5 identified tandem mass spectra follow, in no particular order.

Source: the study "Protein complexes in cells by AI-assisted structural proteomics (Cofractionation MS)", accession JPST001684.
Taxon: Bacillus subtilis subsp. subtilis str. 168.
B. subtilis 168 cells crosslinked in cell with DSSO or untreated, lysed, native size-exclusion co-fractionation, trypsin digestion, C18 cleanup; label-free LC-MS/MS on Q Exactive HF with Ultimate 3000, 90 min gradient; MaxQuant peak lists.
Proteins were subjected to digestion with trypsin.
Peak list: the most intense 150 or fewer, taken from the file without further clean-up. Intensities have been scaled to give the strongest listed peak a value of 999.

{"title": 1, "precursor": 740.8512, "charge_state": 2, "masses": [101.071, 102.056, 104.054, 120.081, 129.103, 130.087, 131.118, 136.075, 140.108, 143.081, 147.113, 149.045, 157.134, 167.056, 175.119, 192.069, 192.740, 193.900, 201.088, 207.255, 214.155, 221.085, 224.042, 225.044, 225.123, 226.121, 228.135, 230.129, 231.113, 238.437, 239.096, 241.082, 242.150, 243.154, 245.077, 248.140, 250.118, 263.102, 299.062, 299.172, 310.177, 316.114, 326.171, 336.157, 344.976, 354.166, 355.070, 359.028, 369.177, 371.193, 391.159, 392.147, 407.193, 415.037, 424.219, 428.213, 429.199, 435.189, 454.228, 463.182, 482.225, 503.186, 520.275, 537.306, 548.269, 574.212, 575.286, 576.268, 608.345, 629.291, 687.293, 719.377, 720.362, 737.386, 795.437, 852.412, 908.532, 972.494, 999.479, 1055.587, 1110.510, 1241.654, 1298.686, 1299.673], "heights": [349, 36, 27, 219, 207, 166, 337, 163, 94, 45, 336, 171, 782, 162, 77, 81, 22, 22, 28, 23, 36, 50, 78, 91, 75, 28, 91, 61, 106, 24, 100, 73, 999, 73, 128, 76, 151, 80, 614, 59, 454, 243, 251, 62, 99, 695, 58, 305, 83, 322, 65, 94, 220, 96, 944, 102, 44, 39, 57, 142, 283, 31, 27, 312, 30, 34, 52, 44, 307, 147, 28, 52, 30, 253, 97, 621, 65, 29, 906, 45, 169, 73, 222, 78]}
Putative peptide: [-17.0265]-QELQFDEAINYK
Reliability: very strong
Alternative assignments: n/a
Theoretical neutral mass: 1479.6882 Da; Cleavages seen: 10 of 11
Assigned peaks:
  147.113 y(1)
  310.177 y(2)
  424.219 y(3)
  537.306 y(4)
  608.345 y(5)
  737.386 y(6)
  852.412 y(7)
  999.479 y(8)
  241.082 b(2)
  354.166 b(3)
  482.225 b(4)
  629.291 b(5)
  129.103 y(1)-H2O
  130.087 y(1)-NH3
  407.193 y(3)-NH3
  520.275 y(4)-NH3
  719.377 y(6)-H2O
  720.362 y(6)-NH3
  1110.510 y(9)-NH3
  336.157 b(3)-H2O
  326.171 a(3)
  454.228 a(4)
  201.088 int. EA
  214.155 int. LQ-CO
  228.135 int. IN
  242.150 int. LQ
  245.077 int. DE
  263.102 int. FD
  299.172 int. AIN
  316.114 int. DEA
  371.193 int. ELQ
  391.159 int. QFD
  392.147 int. FDE
  428.213 int. EAIN
  429.199 int. DEAI
  463.182 int. FDEA
  101.071 imm(Q)
  102.056 imm(E)
  120.081 imm(F)
  136.075 imm(Y)
  243.154 int. LQ iso1

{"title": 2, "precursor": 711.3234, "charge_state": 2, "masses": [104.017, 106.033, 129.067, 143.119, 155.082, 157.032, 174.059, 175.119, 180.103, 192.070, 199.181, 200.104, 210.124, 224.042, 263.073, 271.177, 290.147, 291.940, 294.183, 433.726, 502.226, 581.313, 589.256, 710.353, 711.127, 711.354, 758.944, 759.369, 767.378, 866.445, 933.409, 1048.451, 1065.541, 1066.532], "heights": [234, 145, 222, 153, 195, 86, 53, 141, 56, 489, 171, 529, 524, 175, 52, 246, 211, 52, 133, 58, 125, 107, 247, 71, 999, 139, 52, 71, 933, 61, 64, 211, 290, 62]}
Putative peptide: ILM[+15.9949]DC[+71.0371]GISPDDR
Reliability: strong
Alternative assignments: n/a
Assigned peaks:
  175.119 y(1)
  290.147 y(2)
  502.226 y(4)
  589.256 y(5)
  759.369 y(7)
  933.409 y(8)
  1048.451 y(9)
  199.181 a(2)

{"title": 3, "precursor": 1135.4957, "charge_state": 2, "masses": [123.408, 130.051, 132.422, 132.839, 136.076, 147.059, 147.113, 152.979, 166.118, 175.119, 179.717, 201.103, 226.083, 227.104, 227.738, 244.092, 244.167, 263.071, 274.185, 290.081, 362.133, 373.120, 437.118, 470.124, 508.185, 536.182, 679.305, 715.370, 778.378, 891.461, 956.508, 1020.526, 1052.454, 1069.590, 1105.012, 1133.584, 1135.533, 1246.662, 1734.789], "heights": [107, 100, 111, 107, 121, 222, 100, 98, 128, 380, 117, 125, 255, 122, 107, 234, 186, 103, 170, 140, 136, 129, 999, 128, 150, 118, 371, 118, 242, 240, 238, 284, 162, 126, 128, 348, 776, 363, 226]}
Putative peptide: C[+71.0371]DM[+15.9949]VDDEELLELVEM[+15.9949]EVR
Reliability: strong
Alternative assignments: n/a
Assigned peaks:
  175.119 y(1)
  274.185 y(2)
  679.305 y(5)
  778.378 y(6)
  891.461 y(7)
  1133.584 y(9)
  1246.662 y(10)
  1734.789 y(14)
  290.081 b(2)
  437.118 b(3)
  536.182 b(4)
  956.508 y(8)-CH4SO
  1069.590 y(9)-CH4SO
  373.120 b(3)-CH4SO
  147.059 a(1)
  508.185 a(4)
  263.071 int. DM[+15.9949]

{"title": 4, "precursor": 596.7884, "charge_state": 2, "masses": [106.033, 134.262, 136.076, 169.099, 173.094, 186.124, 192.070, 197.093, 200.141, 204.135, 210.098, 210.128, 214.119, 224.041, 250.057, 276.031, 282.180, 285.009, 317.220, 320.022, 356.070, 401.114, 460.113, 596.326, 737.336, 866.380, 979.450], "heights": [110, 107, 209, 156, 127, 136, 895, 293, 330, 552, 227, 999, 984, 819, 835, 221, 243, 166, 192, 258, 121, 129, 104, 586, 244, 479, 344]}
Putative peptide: VNIEC[+71.0371]DMIGK
Reliability: strong
Alternative assignments: n/a
Assigned peaks:
  204.135 y(2)
  317.220 y(3)
  737.336 y(6)
  866.380 y(7)
  979.450 y(8)
  214.119 b(2)
  197.093 b(2)-NH3
  186.124 a(2)

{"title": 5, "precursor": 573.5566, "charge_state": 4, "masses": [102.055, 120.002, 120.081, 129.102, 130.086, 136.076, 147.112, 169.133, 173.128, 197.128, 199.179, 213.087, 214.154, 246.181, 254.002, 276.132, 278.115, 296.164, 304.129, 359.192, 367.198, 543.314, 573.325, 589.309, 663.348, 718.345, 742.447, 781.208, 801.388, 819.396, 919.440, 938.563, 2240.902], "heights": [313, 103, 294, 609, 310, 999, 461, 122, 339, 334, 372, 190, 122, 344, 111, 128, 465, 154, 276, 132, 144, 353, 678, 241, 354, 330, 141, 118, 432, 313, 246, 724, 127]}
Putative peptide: DGRFIETVGTYNPVAKPAEVK
Reliability: strong
Alternative assignments: n/a
Theoretical neutral mass: 2290.1957 Da; Cleavages seen: 8 of 20
Assigned peaks:
  147.112 y(1)
  246.181 y(2)
  543.314 y(5)
  742.447 y(7)
  938.563 y(9)
  589.309 b(5)
  718.345 b(6)
  819.396 b(7)
  129.102 y(1)-H2O
  130.086 y(1)-NH3
  801.388 b(7)-H2O
  169.133 int. PV-CO
  197.128 int. PV
  278.115 int. YN
  359.192 int. TVGT
  102.055 imm(E)
  120.081 imm(F)
  136.076 imm(Y)